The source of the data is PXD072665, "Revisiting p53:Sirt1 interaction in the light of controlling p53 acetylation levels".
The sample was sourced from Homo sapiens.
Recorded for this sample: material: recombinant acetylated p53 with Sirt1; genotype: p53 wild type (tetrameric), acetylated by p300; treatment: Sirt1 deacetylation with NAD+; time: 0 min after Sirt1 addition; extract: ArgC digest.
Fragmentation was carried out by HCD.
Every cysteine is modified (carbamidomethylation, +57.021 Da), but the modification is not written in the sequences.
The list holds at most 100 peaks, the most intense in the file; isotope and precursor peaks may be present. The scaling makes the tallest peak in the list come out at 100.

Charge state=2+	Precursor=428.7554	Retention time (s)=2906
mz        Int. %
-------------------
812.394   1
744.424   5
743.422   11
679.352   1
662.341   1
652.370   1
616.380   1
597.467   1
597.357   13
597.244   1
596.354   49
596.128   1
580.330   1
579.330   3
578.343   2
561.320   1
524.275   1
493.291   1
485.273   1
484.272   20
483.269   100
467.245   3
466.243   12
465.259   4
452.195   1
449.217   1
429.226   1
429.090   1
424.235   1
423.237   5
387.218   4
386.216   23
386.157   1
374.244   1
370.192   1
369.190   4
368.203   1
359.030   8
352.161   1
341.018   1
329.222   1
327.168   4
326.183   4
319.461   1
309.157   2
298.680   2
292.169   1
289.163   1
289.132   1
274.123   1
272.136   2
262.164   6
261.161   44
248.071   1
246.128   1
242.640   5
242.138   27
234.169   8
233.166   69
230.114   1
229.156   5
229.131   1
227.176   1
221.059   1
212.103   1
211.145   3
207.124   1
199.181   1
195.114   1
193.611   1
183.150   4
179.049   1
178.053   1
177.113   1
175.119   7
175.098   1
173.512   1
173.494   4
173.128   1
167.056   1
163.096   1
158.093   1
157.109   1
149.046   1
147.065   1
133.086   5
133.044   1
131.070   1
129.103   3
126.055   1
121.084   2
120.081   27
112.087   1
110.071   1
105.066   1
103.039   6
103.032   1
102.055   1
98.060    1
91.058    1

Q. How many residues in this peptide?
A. Residue count: 7.

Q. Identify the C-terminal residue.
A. Arginine, symbol R.

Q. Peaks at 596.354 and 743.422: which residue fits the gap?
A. The gap comes to 147.068. The residue that fits is phenylalanine (F), residue mass 147.068.

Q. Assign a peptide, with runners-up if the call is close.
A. LFLPPNR
Est. probability: 99%

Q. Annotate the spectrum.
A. 175.119 y1, 289.163 y2, 386.216 y3, 483.269 y4, 242.138 y4^2, 596.354 y5, 298.680 y5^2, 743.422 y6, 261.161 b2, 374.244 b3, 157.109 y1-18, 158.093 y1-17, 272.136 y2-17, 368.203 y3-18, 369.190 y3-17, 465.259 y4-18, 466.243 y4-17, 579.330 y5-17, 233.166 a2, 183.150 int(LP-28), 195.114 int(PP), 211.145 int(LP), 212.103 int(PN), 309.157 int(PPN), 112.087 immonium R-17, 120.081 immonium F, 121.084 immonium F 13C, 234.169 a2 13C, 242.640 y4^2 13C, 262.164 b2 13C, 370.192 y3-17 13C, 387.218 y3 13C, 467.245 y4-17 13C, 484.272 y4 13C, 485.273 y4 13C2, 580.330 y5-17 13C, 597.357 y5 13C, 744.424 y6 13C

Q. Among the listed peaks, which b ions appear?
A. b2 and b3.

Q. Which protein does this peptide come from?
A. NAD-dependent protein deacetylase sirtuin-1 (SIRT1, Q96EB6), residues 643 to 649.

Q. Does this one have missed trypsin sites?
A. None.

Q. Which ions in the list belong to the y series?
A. y1, y2, y3, y4, y5 and y6.